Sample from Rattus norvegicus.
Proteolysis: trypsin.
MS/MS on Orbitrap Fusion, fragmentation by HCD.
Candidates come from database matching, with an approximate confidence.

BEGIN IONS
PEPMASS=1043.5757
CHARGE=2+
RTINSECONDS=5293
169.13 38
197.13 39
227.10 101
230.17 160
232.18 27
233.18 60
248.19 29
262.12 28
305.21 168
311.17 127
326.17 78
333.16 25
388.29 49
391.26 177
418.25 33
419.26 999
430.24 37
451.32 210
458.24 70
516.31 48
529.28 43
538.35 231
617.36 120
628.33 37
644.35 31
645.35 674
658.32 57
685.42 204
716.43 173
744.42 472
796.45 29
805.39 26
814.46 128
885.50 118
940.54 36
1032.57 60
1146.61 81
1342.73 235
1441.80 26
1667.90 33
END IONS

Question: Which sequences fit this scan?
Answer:
1) (+304.21)-NPEVPVNFAEFSK(+304.21): 99%

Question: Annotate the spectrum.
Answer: b1 = 419.26 | b3 = 645.35 | b4 = 744.42 | y9 = 1342.73 | y2 = 538.35 | y1 = 451.32 | y3 = 685.42 | a1 = 391.26 | a4 = 716.43 | tag ion = 305.21 | y4 = 814.46 | internal PVN = 311.17 | a3 = 617.36 | y5 = 885.50 | internal PE = 227.10 | y7 = 1146.61 | internal PEV = 326.17 | internal PVNF = 458.24 | y6 = 1032.57 | internal PVNFAE = 658.32 | b2 = 516.31 | internal PVNFA = 529.28 | internal VP = 197.13 | internal VP-CO = 169.13 | b3-NH3 = 628.33 | b6 = 940.54 | y12 = 1667.90 | y4-H2O = 796.45 | internal NF = 262.12 | y10 = 1441.80 | internal NFA = 333.16

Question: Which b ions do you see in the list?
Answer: b1, b2, b3, b4 and b6.

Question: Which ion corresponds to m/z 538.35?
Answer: What appears at m/z 538.35 is y2, namely the last 2 residues (SK), charge 1+.